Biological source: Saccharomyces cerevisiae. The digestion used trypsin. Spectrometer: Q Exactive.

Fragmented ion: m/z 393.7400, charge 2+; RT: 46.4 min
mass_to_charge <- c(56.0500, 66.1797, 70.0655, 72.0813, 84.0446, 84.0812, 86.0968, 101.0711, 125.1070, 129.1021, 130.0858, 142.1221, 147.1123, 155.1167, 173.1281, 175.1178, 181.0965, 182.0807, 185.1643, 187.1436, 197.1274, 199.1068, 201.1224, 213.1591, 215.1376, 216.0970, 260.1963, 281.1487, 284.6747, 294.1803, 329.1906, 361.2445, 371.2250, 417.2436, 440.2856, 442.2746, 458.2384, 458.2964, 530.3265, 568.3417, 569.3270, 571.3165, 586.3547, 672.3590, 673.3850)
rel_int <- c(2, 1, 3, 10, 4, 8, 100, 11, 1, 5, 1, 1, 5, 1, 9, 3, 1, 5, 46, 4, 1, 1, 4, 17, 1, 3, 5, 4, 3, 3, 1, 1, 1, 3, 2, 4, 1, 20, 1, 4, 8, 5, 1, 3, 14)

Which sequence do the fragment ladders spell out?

With m/z 393.7400 and charge 2+, the precursor has a neutral mass of 785.465 Da.

Reading from the C-terminal end, the y series starts at water plus a proton (19.018):
y1 147.1123: +128.0945 = K
y2 260.1963: +113.0840 = L/I
y3 361.2445: +101.0482 = T
y4 458.2964: +97.0519 = P
y5 586.3547: +128.0583 = Q
y6 673.3850: +87.0303 = S
Subtract the last y ion from the whole peptide (MH+): 113.09 = L/I

The peptide LSQPTLK is the match, with a theoretical mass of 785.465 Da. Telling L from I takes more than these masses.

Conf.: very high
Assigned peaks: immonium P 70.0655; immonium Q-NH3 84.0446; immonium K-NH3 84.0812; immonium L/I 86.0968; immonium Q 101.0711; y1-H2O 129.1021; y1-NH3 130.0858; y1 147.1123; a2 173.1281; internal PT-H2O 181.0965; internal TL-CO 187.1436; internal TL-H2O 197.1274; internal PT 199.1068; b2 201.1224; internal TL 215.1376; internal SQ 216.0970; y2 260.1963; y5-H2O++ 284.6747; y3 361.2445; y4-H2O 440.2856; y4 458.2964; y5-H2O 568.3417; y5-NH3 569.3270; y5 586.3547; y6 673.3850